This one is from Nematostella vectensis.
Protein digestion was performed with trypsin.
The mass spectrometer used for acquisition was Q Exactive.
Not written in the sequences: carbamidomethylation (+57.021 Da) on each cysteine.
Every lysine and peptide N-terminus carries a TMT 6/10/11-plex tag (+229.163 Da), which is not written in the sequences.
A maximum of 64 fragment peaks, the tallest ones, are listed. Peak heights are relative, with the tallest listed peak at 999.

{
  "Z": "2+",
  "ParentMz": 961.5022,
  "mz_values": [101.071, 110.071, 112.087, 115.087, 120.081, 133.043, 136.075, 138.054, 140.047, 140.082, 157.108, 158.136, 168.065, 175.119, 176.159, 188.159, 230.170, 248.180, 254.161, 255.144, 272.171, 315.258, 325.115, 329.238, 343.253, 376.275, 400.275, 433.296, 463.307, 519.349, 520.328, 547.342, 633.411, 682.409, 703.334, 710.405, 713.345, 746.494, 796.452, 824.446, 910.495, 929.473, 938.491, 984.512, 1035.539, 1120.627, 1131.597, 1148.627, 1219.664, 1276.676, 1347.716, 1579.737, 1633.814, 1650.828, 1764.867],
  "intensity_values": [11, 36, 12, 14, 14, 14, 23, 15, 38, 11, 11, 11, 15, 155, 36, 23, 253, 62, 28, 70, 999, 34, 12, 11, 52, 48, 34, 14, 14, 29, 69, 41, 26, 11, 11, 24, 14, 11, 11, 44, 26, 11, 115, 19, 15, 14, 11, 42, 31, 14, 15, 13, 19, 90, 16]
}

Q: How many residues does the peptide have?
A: 16 amino acid residues.

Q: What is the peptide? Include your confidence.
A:
1) LGFYNNPLAGASTDPR, firm

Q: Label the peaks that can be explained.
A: 112.09 -> imm. R-NH3; 120.08 -> imm. F; 136.08 -> imm. Y; 157.11 -> y(1)-H2O; 175.12 -> y(1); 230.17 -> intact tag; 254.16 -> y(2)-H2O; 255.14 -> y(2)-NH3; 272.17 -> y(2); 315.26 -> a(1); 343.25 -> b(1); 400.28 -> b(2); 519.35 -> a(3); 547.34 -> b(3); 682.41 -> a(4); 703.33 -> y(7); 710.41 -> b(4); 796.45 -> a(5); 824.45 -> b(5); 910.50 -> a(6); 938.49 -> b(6); 984.51 -> y(10); 1035.54 -> b(7); 1120.63 -> a(8); 1131.60 -> b(8)-NH3; 1148.63 -> b(8); 1219.66 -> b(9); 1276.68 -> b(10); 1347.72 -> b(11); 1579.74 -> y(15); 1633.81 -> b(14)-NH3; 1650.83 -> b(14)

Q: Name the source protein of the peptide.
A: Uncharacterized protein (NEMVEDRAFT_v1g90669, A7RR81), residues 288 to 303.

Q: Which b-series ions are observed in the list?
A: b1, b2, b3, b4, b5, b6, b7, b8, b9, b10, b11 and b14.

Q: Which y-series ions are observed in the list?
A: y1, y2, y7, y10 and y15.